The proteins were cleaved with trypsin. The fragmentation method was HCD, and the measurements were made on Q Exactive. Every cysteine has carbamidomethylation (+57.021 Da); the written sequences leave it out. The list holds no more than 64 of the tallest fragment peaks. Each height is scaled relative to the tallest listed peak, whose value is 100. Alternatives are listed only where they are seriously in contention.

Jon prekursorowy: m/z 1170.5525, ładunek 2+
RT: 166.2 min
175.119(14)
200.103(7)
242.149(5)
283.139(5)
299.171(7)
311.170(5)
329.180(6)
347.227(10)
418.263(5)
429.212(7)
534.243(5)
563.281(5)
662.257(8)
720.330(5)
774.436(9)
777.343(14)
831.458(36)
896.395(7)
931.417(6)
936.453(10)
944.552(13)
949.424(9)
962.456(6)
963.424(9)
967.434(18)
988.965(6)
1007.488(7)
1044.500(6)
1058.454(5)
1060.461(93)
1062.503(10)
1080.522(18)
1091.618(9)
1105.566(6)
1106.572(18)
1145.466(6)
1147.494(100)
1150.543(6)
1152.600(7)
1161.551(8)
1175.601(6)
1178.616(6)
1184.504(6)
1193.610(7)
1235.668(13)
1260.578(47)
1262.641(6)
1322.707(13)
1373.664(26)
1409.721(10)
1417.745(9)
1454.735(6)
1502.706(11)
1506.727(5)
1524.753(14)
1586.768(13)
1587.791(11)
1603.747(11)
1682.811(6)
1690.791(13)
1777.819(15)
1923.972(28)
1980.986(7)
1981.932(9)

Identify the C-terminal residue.
Arginine [R].

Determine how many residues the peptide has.
22 residues long.

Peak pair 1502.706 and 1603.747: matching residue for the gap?
Gap 101.041: threonine (T), residue mass 101.048.

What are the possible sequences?
IASSGFSSTEIISPGEGWCAQR
How sure: near certain

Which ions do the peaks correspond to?
175.12 y1, 534.24 y4, 720.33 y5, 777.34 y6, 963.42 y8, 1060.46 y9, 1147.49 y10, 1260.58 y11, 1373.66 y12, 1502.71 y13, 1603.75 y14, 1690.79 y15, 1777.82 y16, 1981.93 y18, 563.28 b6, 967.43 b10, 1080.52 b11, 1193.61 b12, 949.42 b10-H2O, 1062.50 b11-H2O, 1175.60 b12-H2O, 1262.64 b13-H2O, 1161.55 prec-H2O(2+), 200.10 internal AQ

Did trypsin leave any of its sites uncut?
Count: 0.

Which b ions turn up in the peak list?
b6, b10, b11 and b12.